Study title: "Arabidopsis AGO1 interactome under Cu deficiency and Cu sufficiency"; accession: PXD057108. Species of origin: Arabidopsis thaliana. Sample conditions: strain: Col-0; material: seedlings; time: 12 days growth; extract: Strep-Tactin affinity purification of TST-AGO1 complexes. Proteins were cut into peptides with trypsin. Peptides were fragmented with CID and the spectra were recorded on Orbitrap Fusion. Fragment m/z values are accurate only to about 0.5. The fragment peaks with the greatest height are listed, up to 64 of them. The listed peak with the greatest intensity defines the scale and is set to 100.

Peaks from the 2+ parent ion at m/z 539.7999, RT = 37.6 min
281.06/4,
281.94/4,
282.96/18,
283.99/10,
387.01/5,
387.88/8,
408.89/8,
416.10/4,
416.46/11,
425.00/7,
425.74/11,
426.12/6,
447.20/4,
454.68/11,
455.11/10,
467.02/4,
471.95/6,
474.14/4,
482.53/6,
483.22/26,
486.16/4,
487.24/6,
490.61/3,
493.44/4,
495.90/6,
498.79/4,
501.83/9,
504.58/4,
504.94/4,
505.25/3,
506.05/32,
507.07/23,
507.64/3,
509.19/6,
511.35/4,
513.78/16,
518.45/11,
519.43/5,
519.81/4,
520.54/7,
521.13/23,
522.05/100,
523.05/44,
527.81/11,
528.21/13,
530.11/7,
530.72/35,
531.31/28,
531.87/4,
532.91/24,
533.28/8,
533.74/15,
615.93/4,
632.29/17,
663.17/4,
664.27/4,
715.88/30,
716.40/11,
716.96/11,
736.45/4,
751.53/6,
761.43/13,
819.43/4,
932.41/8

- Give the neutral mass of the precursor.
  1077.585 Da, obtained as 2 × (m/z − 1.00728).

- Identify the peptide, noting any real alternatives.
  LGFETDRLK
Match confidence: 0.99
Close rivals: n/a

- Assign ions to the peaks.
  y3 = 416.46 | y4 = 531.31 | y5 = 632.29 | y6 = 761.43 | y7²⁺ = 454.68 | y8²⁺ = 483.22 | b4 = 447.20 | b6 = 663.17 | b7 = 819.43 | b8 = 932.41 | p-H2O²⁺ = 530.72